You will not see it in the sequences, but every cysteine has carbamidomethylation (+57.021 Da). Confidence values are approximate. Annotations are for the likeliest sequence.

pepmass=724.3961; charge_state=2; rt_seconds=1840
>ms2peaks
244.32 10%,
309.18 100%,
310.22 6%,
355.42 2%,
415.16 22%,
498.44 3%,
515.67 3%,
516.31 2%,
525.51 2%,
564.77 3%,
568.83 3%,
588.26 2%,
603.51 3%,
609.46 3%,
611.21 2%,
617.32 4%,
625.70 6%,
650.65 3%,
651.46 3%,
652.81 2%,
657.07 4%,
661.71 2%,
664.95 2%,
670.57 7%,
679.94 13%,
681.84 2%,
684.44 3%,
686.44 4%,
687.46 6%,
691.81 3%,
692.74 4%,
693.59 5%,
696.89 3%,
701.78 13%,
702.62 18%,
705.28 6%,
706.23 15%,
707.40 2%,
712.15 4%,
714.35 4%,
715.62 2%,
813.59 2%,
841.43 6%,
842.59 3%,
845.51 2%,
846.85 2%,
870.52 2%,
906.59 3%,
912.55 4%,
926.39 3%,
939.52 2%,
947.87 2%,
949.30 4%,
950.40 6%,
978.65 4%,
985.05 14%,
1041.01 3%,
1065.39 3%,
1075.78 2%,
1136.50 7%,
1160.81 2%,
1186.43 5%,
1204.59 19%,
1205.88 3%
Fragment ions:
mz,ion
244.32,y2+
714.35,y6+
950.40,y8+
1065.39,y9+
1136.50,y10+
1204.59,b11+
617.32,b6-H2O+
309.18,b6-H2O++
845.51,b8-H2O+
706.23,a7+
Call: TPLADHVEVLEPK - 99%
Modifications: none
Calculated monoisotopic mass: 1446.7718 Da
Precursor mass error: +4.0 ppm
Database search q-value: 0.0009
Neutral mass: 1446.778 Da

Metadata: The study examines how salt (NaCl) concentration in the growth medium affects squalene metabolism in the thraustochytrid Thraustochytrium sp. ATCC 26185. Cells grown at 0 and 5 g/L NaCl were harvested at the point of highest specific squalene productivity and compared by fractionated proteomics. The sample: organism: Thraustochytrium sp; strain: ATCC 26185; material: cells; treatment: NaCl 0 g/L. Enzymatic digestion was performed using trypsin. Fragmentation was carried out by CID. Fragment m/z values are accurate only to about 0.5.